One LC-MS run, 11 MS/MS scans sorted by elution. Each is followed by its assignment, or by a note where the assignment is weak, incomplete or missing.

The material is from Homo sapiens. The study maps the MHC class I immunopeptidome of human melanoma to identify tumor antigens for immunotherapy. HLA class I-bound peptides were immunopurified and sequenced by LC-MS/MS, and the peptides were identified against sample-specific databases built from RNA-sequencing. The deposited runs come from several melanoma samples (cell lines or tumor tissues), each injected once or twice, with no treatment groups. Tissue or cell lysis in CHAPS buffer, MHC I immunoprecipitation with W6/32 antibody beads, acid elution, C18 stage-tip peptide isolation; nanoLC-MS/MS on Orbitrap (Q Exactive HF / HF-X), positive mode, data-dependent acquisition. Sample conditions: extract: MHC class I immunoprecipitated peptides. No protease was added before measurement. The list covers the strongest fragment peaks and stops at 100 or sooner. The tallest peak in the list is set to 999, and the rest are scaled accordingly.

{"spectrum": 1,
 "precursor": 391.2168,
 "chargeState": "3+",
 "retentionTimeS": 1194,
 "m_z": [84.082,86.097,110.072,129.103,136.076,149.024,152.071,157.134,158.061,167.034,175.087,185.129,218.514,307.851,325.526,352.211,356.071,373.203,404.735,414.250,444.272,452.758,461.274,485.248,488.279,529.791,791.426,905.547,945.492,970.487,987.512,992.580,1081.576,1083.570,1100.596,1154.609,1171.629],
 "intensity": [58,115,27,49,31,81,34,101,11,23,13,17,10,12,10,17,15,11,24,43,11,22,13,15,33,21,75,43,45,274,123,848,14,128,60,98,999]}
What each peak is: -
Top hit: unassigned

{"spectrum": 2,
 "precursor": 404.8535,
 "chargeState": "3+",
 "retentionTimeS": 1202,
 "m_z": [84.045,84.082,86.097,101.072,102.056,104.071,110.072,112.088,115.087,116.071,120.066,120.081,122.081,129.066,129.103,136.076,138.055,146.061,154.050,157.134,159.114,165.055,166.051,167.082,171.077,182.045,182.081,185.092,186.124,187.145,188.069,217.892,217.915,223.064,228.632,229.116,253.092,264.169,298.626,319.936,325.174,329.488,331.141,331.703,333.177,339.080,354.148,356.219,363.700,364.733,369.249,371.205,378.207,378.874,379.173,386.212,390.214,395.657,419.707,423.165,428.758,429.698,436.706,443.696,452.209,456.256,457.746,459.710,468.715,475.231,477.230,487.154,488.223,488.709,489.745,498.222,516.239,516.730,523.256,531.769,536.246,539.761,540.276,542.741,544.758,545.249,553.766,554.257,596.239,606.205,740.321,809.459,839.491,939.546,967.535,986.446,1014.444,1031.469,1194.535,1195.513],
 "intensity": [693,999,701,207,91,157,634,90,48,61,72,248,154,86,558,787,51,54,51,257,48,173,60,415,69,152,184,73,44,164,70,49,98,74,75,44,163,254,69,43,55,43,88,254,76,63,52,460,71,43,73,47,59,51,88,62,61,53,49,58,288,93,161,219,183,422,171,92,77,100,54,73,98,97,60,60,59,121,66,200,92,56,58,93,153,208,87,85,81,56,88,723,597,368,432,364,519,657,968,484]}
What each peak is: 182.081 -> y(1) | 477.230 -> y(7) 2+ | 542.741 -> y(8) 2+ | 452.209 -> b(7) 2+ | 1031.469 -> b(8) | 516.239 -> b(8) 2+ | 468.715 -> y(7)-NH3 2+ | 379.173 -> b(6)-NH3 2+ | 443.696 -> b(7)-NH3 2+ | 1014.444 -> b(8)-NH3 | 101.072 -> a(1) | 84.045 -> immonium E-H2O | 102.056 -> immonium E | 112.088 -> immonium R-NH3 | 136.076 -> immonium Y
Top hit: QMDRSREQY
Assignment confidence: strong, 90%
Backbone bonds with an ion: 4 of 8
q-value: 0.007

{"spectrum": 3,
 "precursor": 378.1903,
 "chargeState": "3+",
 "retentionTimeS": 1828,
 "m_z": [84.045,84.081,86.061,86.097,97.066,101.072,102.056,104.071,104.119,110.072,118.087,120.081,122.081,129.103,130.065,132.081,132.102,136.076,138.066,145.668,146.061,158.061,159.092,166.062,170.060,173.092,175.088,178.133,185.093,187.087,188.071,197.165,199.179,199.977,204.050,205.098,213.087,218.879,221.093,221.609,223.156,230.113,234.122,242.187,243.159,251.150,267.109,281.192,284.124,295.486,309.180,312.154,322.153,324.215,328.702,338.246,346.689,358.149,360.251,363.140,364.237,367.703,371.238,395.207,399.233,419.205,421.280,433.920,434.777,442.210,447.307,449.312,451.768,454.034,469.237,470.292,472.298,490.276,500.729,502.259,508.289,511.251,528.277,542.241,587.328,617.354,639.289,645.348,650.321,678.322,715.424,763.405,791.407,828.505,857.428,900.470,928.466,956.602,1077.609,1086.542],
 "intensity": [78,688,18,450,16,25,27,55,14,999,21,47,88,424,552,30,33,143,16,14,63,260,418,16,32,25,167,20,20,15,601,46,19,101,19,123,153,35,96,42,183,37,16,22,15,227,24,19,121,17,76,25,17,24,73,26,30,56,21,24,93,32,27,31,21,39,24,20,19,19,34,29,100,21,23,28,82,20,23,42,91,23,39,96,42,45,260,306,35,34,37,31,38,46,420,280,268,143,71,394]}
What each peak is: 205.098 -> y(1) | 251.150 -> b(2) | 508.289 -> b(4) | 645.348 -> b(5) | 857.428 -> b(7) | 928.466 -> b(8) | 187.087 -> y(1)-H2O | 490.276 -> b(4)-H2O | 223.156 -> a(2) | 617.354 -> a(5) | 900.470 -> a(8) | 284.124 -> int PDA | 395.207 -> int KEH | 84.045 -> immonium E-H2O | 84.081 -> immonium K-NH3 | 86.097 -> immonium L/I | 102.056 -> immonium E | 110.072 -> immonium H | 159.092 -> immonium W
Top hit: HLKEHPDAW
Assignment confidence: strong, 90%
Backbone bonds with an ion: 5 of 8
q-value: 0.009

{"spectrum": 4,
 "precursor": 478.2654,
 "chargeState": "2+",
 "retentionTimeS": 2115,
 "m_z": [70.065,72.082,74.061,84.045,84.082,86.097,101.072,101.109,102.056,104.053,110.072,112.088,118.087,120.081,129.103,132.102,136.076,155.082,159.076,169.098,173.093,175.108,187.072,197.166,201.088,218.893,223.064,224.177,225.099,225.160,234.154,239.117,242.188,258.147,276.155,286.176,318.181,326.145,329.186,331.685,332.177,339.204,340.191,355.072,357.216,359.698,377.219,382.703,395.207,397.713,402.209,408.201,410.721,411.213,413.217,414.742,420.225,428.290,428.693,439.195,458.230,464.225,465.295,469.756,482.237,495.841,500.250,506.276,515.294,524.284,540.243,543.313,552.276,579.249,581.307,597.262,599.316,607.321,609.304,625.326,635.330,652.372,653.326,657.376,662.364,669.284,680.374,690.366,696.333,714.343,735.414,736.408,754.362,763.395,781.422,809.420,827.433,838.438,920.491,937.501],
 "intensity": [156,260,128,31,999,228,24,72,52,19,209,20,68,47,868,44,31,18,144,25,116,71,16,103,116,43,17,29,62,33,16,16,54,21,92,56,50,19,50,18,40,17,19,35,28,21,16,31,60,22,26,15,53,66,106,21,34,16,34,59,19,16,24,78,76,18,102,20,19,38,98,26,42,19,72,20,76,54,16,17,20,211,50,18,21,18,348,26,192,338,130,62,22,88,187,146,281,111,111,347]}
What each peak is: 118.087 -> y(1) | 175.108 -> y(2) | 276.155 -> y(3) | 413.217 -> y(4) | 500.250 -> y(5) | 159.076 -> b(2) | 543.313 -> b(6) | 680.374 -> b(7) | 781.422 -> b(8) | 838.438 -> b(9) | 258.147 -> y(3)-H2O | 395.207 -> y(4)-H2O | 482.237 -> y(5)-H2O | 662.364 -> b(7)-H2O | 331.685 -> b(7)-H2O 2+ | 410.721 -> b(9)-H2O 2+ | 469.756 -> precursor-NH3 2+ | 326.145 -> int SHT | 72.082 -> immonium V | 74.061 -> immonium T | 86.097 -> immonium L/I | 110.072 -> immonium H
Top hit: SAIAISHTGV
Assignment confidence: strong, 95%
Backbone bonds with an ion: 6 of 9
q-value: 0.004

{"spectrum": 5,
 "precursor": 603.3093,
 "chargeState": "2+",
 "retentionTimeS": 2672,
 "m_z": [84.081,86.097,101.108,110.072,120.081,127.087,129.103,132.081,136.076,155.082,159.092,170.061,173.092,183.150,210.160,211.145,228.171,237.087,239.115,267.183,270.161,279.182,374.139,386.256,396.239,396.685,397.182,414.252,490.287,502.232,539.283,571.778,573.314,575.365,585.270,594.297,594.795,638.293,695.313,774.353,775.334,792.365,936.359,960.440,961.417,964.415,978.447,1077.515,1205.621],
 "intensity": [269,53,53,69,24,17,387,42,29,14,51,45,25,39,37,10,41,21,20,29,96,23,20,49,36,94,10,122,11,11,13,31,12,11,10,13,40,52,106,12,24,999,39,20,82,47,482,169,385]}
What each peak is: -
Top hit: none found

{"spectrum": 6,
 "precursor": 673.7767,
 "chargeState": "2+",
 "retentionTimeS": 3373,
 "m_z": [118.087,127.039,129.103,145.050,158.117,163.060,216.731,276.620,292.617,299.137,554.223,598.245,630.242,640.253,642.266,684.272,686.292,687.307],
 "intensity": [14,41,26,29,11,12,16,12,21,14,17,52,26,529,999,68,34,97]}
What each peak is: -
Top hit: not identified

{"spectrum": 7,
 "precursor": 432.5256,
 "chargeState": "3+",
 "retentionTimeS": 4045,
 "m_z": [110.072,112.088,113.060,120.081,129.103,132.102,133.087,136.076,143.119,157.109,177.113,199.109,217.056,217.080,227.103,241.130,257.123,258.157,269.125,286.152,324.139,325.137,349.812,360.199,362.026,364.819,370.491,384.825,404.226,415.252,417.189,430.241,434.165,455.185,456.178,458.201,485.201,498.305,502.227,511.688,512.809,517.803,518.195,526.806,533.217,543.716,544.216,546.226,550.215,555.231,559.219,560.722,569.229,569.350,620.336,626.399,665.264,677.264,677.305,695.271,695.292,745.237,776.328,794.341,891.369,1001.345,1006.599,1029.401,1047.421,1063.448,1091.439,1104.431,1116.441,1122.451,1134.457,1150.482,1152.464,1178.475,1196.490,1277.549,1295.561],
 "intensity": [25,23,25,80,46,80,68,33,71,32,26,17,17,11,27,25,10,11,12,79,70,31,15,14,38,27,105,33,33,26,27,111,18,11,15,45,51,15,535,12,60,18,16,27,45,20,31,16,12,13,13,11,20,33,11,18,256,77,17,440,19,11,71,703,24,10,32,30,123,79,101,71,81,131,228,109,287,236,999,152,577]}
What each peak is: 502.227 -> y(4) | 227.103 -> b(2) | 695.271 -> b(6) | 794.341 -> b(7) | 891.369 -> b(8) | 546.226 -> b(10) 2+ | 677.264 -> b(6)-H2O | 776.328 -> b(7)-H2O | 199.109 -> a(2) | 1295.561 -> precursor | 110.072 -> immonium H
Top hit: EPDHSEVPAEW
Assignment confidence: weak, 50%

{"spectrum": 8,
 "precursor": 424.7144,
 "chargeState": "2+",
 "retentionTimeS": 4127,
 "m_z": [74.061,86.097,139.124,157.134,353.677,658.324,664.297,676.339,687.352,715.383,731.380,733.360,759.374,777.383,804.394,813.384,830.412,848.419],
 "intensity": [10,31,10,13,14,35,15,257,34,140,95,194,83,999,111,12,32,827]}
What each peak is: -
Top hit: unknown

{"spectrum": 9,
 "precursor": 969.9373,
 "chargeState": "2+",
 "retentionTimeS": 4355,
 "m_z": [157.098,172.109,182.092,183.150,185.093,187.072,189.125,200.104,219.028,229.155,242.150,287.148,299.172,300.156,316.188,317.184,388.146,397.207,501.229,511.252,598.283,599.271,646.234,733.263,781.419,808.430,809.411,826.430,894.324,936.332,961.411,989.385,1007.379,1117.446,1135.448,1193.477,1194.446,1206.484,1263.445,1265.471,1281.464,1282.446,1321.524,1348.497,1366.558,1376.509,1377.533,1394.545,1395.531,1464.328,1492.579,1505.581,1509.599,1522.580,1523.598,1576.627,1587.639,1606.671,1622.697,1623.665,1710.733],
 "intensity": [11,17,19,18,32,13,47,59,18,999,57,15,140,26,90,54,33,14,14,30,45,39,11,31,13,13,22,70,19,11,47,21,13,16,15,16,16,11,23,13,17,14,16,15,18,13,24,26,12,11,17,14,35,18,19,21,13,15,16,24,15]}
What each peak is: -
Top hit: no peptide assigned

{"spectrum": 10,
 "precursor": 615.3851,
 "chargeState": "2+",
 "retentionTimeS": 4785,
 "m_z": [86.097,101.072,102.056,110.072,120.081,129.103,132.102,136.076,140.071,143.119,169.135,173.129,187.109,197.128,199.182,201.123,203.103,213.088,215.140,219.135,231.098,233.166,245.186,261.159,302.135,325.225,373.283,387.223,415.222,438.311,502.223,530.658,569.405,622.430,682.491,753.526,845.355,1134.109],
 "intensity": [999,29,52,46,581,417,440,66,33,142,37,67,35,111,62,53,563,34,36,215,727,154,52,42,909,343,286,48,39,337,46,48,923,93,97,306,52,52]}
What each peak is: -
Top hit: none found

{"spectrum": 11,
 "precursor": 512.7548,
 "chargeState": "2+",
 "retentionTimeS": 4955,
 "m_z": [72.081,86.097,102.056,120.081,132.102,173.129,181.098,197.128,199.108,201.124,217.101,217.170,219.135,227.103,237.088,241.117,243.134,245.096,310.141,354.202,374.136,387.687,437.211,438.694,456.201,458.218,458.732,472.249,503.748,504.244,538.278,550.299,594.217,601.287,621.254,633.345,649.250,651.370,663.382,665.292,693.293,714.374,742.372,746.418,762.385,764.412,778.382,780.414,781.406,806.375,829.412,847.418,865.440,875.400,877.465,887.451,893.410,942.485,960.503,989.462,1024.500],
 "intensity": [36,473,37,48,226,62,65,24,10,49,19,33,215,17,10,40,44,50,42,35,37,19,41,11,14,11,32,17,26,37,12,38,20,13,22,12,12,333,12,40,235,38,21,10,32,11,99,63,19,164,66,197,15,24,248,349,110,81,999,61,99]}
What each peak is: -
Top hit: not identified